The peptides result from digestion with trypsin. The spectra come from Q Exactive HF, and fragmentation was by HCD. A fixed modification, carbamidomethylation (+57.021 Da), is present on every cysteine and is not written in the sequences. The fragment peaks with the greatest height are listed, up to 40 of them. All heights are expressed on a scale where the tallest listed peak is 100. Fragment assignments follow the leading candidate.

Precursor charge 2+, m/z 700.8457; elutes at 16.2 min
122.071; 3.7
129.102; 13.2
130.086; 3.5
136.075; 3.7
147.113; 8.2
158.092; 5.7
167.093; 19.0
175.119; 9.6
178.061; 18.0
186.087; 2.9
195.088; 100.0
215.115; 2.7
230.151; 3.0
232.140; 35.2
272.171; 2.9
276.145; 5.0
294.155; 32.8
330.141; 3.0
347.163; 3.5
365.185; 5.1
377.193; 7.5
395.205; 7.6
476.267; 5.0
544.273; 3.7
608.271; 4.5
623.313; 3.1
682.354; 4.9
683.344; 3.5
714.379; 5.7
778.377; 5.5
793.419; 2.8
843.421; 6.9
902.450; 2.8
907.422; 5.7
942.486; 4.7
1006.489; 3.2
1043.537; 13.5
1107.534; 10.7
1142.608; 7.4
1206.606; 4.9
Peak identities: 147.11 y1 +K, 365.19 y3 +AM[+15.9949], 608.27 y5 +NE, 778.38 y7 +GI, 907.42 y8 +E, 1006.49 y9 +V, 1206.61 y11 +VT, 195.09 b2 +GH, 294.16 b3 +V, 395.21 b4 +T, 623.31 b6 +VE, 793.42 b8 +GI, 1107.53 b11 +NEA, 129.10 y1-H2O, 130.09 y1-NH3, 230.15 y2-CH4SO, 544.27 y5-CH4SO, 714.38 y7-CH4SO, 843.42 y8-CH4SO, 942.49 y9-CH4SO, 1043.54 y10-CH4SO, 1142.61 y11-CH4SO, 276.15 b3-H2O, 377.19 b4-H2O, 476.27 b5-H2O, 167.09 a2
Candidate sequences:
#1 GHVTVEGINEAM[+15.9949]K | 99%
Precursor error: +0.2 ppm
Matched intensity: 74%
Bond coverage: 9 of 12
Neutral mass: 1399.677 Da
Stretches of unproven order: G1-H2, G7-I8, N9-E10